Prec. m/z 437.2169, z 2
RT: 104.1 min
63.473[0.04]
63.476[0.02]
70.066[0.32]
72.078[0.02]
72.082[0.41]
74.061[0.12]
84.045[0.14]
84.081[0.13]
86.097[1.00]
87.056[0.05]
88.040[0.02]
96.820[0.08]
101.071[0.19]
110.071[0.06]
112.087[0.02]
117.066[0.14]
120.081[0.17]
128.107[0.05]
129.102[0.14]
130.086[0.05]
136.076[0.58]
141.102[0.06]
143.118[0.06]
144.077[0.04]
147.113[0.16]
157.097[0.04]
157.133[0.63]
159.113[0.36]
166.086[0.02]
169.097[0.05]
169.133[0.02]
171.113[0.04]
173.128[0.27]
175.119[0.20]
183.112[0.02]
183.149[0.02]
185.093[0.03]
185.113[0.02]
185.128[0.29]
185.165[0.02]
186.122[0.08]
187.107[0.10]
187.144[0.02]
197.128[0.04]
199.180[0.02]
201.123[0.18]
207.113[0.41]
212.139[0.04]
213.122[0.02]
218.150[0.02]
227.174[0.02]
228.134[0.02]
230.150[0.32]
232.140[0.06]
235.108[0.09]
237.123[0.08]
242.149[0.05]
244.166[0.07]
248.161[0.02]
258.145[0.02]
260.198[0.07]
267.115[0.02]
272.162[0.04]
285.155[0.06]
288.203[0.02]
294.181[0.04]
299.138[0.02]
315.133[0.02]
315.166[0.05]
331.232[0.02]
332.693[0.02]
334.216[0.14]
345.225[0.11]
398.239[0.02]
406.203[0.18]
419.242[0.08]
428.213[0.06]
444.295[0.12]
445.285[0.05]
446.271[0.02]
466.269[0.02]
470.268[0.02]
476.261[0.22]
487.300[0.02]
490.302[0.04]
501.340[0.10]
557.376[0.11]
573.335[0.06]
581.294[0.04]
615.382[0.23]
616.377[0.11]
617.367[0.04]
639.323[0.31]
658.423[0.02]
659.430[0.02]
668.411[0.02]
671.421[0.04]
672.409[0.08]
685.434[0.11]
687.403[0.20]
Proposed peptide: AYYGPFR, 40%
Measured neutral mass: 872.419 Da
Labelled peaks:
  175.119 y1
  419.242 y3
  476.261 y4
  639.323 y5
  235.108 b2
  207.113 a2
  428.213 precursor-H2O²⁺
  70.066 imm P
  112.087 imm R-NH3
  120.081 imm F
  136.076 imm Y

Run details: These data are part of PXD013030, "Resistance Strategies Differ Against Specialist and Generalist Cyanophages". Conditions of this sample: organism: Synechococcus; treatment: uninfected. The proteins were cleaved with trypsin. The peptide ions were fragmented by HCD; the mass spectrometer was Q Exactive.